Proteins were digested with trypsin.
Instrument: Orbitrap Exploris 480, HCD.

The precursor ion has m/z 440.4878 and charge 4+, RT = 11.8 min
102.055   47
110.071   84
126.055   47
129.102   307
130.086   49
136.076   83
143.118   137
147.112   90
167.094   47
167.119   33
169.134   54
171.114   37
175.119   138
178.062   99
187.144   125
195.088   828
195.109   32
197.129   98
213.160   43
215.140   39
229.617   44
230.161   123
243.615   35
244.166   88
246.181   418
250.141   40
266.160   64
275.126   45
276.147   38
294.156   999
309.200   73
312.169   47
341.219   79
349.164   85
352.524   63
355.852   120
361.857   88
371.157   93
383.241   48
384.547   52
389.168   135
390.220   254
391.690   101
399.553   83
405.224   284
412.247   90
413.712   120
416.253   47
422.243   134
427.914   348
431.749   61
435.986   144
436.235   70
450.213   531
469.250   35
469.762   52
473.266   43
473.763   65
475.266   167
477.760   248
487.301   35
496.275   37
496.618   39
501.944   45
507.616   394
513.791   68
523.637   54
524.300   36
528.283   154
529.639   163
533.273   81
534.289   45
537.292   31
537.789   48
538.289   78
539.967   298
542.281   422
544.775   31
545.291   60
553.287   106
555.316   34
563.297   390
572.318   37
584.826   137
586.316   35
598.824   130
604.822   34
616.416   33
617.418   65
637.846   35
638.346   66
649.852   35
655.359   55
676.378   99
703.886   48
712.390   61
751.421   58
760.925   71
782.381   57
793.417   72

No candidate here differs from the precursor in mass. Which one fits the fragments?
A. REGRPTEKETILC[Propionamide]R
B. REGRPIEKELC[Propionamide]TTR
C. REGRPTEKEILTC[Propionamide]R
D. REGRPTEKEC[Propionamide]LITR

C fits best. Ion matches (b and y): 10 for A, 3 for B, 15 for C and 9 for D.

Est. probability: 90%
Annotation: y1 at 175.119, y2 at 349.164, y3 at 450.213, y4 at 563.297, y5 at 676.378, b4^2 at 250.141, b4^3 at 167.094, b7^2 at 413.712, b7^3 at 276.147, b8^2 at 477.760, b9^2 at 542.281, b9^3 at 361.857, b10^2 at 598.824, b10^3 at 399.553, b11^2 at 655.359, y4-H2O at 545.291, b8-NH3^2 at 469.250, b9-H2O^2 at 533.273, prec-H2O^4 at 435.986, prec-NH3^4 at 436.235, imm E at 102.055